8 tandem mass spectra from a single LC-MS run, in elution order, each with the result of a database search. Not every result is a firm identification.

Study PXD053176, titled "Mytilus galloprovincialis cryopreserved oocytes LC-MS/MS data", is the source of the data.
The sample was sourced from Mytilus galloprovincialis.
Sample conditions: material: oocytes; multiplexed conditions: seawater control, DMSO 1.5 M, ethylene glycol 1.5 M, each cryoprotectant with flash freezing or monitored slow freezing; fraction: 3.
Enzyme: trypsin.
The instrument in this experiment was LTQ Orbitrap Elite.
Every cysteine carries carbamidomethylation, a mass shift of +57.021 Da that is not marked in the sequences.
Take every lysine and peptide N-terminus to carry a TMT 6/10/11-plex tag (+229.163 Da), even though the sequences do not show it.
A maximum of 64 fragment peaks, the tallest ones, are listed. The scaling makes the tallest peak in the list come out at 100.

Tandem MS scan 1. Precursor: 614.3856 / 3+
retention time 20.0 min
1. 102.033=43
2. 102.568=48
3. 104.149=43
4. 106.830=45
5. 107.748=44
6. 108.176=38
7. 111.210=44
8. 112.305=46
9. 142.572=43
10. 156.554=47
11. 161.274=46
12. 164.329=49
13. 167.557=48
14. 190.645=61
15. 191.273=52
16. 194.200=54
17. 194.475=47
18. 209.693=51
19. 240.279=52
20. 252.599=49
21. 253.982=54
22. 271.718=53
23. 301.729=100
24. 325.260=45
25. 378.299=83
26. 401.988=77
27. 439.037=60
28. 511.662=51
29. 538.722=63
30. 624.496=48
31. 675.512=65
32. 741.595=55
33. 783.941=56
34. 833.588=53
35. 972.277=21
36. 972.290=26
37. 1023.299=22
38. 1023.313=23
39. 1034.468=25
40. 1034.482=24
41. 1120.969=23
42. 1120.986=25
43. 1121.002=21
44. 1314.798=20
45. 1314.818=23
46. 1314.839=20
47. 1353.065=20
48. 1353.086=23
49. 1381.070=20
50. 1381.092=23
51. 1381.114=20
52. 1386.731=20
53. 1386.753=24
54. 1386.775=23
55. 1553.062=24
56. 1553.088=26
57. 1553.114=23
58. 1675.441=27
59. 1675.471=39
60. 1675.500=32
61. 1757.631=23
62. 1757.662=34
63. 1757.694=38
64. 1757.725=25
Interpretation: not identified

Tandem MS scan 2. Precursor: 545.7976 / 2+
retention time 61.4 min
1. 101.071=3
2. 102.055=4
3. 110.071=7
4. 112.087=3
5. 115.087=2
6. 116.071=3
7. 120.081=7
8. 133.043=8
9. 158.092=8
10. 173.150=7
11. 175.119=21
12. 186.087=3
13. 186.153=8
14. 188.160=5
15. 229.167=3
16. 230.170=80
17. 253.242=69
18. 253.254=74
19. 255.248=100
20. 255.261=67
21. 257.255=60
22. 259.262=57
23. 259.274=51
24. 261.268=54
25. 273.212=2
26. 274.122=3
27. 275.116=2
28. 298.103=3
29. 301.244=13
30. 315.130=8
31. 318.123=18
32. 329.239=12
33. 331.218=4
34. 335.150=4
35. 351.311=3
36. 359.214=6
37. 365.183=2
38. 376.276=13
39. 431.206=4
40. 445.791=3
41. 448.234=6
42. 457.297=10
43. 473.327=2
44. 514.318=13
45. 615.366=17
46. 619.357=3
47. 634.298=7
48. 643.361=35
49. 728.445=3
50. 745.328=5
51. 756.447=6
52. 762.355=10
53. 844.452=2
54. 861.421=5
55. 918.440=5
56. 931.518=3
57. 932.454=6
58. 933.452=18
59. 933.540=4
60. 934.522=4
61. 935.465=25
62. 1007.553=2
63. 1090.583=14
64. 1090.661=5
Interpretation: VQGELCR, probability 90%
Formula: C42[13C]4H80N13[15N]O14S
Calculated mass: 1089.5804 Da
Error: +0.3 ppm
Assignments: [(230.170, "intact tag"), (643.361, "b4"), (175.119, "y1"), (318.123, "y2-NH3"), (615.366, "a4"), (1090.583, "precursor"), (514.318, "b3"), (301.244, "a1"), (329.239, "b1"), (762.355, "y6"), (457.297, "b2"), (133.043, "immonium C(cam)"), (158.092, "y1-NH3"), (634.298, "y5"), (448.234, "y3"), (756.447, "b5"), (745.328, "y6-NH3"), (335.150, "y2"), (102.055, "immonium E"), (431.206, "y3-NH3"), (112.087, "immonium R-NH3"), (101.071, "immonium Q")]

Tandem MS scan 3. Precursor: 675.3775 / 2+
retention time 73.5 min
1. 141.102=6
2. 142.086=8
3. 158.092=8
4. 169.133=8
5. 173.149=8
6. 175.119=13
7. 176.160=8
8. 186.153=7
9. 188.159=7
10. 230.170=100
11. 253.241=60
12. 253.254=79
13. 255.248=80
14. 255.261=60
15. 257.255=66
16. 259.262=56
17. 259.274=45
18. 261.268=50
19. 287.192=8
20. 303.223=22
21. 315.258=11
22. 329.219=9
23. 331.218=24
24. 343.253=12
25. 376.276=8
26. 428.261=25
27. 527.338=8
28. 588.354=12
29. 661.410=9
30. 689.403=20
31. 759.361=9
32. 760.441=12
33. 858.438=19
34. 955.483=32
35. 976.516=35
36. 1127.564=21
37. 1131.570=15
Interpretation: unidentified

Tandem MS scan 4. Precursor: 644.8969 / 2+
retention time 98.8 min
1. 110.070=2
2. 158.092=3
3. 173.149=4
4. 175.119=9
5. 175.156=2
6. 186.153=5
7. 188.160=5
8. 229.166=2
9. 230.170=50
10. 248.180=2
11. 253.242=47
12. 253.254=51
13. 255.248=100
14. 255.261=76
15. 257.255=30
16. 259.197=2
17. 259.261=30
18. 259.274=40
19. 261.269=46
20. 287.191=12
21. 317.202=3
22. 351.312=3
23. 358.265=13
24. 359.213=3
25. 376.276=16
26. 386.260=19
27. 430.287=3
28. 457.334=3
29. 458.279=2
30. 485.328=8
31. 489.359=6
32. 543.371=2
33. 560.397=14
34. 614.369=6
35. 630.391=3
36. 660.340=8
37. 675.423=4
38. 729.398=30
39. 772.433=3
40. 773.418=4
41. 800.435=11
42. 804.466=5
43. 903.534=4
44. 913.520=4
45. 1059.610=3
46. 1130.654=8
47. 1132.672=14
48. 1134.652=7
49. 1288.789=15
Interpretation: GVVEDALK, probability 98%
Formula: C52[13C]8H103N11[15N]2O17
Calculated mass: 1287.7804 Da
Error: -0.9 ppm
Assignments: [(230.170, "intact tag"), (729.398, "b5"), (386.260, "b2"), (376.276, "y1"), (1288.789, "precursor"), (560.397, "y3"), (358.265, "a2"), (287.191, "b1"), (800.435, "b6"), (485.328, "b3"), (489.359, "y2"), (614.369, "b4"), (804.466, "y5"), (913.520, "b7"), (675.423, "y4"), (903.534, "y6"), (457.334, "a3"), (259.197, "a1"), (543.371, "y3-NH3")]

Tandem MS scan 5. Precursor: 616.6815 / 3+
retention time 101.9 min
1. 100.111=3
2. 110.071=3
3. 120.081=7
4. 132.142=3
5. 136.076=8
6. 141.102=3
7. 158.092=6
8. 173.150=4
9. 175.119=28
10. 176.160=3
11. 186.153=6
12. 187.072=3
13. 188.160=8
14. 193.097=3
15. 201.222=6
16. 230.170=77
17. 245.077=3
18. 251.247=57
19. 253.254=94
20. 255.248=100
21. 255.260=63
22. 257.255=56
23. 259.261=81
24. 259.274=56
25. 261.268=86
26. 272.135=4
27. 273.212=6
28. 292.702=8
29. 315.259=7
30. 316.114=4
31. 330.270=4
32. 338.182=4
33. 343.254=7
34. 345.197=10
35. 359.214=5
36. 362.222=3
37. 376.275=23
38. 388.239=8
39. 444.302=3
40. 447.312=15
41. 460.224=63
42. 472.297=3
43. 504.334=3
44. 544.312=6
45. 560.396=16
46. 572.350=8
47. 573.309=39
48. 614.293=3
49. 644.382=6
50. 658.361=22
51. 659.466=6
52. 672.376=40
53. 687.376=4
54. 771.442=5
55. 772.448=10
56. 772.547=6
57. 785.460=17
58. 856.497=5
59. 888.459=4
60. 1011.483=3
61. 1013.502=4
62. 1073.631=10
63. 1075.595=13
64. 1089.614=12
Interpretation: none found

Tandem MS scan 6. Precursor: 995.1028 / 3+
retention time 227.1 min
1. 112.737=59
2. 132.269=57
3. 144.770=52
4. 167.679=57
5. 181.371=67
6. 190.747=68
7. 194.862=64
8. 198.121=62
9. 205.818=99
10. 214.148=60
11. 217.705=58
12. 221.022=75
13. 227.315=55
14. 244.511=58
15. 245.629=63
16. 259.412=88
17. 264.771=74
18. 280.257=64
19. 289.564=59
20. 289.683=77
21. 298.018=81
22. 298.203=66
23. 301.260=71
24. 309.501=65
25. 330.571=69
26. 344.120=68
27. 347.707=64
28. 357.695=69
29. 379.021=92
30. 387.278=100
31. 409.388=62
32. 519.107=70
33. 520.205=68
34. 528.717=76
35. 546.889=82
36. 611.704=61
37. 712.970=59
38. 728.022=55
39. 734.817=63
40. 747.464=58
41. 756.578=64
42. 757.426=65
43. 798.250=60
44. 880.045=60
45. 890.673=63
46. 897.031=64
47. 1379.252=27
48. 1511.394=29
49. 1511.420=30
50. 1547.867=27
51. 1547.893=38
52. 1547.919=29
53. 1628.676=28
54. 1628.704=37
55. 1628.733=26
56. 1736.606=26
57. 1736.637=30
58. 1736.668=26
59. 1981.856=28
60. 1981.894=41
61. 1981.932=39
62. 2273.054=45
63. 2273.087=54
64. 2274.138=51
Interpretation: unknown

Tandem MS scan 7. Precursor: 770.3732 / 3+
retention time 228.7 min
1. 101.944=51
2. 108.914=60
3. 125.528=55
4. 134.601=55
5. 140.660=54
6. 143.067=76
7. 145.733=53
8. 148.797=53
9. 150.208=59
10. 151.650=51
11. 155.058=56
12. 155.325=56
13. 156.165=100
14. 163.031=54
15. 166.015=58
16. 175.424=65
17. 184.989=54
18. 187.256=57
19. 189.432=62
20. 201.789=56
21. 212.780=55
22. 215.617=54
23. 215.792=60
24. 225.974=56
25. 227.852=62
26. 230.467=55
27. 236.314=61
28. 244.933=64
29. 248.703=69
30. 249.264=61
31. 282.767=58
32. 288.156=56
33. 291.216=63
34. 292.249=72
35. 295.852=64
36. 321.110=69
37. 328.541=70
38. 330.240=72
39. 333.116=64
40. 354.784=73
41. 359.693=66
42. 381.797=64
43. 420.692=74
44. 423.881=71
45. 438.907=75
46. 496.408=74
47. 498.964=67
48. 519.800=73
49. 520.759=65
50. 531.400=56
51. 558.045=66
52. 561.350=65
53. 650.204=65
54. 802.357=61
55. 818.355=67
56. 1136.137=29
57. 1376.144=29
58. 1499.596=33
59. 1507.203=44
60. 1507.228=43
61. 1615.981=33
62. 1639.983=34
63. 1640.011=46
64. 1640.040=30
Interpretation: GNM(ox)EYYCTELELNAK, probability 25%; else another sequence or form, probability 75%
Assignments: [(561.350, "y3")]

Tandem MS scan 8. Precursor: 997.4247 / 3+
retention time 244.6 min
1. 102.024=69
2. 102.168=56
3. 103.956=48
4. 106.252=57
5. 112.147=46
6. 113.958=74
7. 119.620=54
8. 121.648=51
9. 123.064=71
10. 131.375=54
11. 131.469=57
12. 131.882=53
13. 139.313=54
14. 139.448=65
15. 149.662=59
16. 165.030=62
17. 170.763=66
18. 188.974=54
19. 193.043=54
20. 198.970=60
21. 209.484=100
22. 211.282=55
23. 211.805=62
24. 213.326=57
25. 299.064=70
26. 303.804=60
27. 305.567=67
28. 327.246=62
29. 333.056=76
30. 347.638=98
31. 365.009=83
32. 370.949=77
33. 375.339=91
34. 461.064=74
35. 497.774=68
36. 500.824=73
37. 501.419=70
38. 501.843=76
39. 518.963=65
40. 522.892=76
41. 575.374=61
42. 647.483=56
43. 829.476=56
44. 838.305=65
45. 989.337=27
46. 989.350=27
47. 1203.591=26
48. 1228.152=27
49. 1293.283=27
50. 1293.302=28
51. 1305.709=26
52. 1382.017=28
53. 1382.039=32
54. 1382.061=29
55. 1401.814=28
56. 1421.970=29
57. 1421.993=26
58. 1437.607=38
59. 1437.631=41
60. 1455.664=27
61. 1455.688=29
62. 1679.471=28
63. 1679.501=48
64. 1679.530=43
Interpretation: not identified